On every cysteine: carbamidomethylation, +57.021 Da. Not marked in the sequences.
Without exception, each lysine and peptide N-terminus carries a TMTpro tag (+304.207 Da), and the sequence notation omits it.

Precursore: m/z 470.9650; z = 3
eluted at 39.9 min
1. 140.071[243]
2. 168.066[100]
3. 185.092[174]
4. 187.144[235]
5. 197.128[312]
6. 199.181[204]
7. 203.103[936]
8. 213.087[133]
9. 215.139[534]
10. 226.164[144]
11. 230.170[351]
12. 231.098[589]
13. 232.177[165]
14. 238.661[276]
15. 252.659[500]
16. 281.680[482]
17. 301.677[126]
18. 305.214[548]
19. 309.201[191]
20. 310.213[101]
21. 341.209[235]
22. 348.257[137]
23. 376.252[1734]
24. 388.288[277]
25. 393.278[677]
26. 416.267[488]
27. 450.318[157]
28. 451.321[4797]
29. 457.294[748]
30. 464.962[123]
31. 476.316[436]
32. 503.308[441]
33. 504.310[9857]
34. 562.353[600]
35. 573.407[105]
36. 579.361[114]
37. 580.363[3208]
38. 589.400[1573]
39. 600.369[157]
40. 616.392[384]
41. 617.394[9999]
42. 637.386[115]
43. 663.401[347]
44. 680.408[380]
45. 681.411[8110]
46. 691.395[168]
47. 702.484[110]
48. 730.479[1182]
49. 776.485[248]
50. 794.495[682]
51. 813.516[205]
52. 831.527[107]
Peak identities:
  451.321 y1
  226.164 y1^2+
  580.363 y2
  681.411 y3
  341.209 y3^2+
  794.495 y4
  376.252 b1
  504.310 b2
  617.394 b3
  730.479 b4
  831.527 b5
  562.353 y2-H2O
  281.680 y2-H2O^2+
  663.401 y3-H2O
  776.485 y4-H2O
  600.369 b3-NH3
  813.516 b5-H2O
  348.257 a1
  476.316 a2
  589.400 a3
  702.484 a4
  464.962 p-H2O^3+
  187.144 IT-CO internal
  197.128 IT-H2O internal
  203.103 TE-CO internal
  213.087 TE-H2O internal
  215.139 IT internal
  231.098 TE internal
  305.214 whole tag
Top candidate: AQIITEK (0.99)
Chemical formula: C51[13C]14H113N11[15N]4O18
Theoretical neutral mass: 1409.8739 Da
Intensity explained: 88%
Cleavages seen: 6 of 6
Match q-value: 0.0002
Species: Mus musculus
Precursor neutral mass: 1409.873 Da
Stretches of unproven order: none

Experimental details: Sample: Mus musculus. Sample conditions: extract: streptavidin-enriched biotinylated proteins; fraction: fraction 6. Protein cleavage by trypsin. Fragmented by HCD.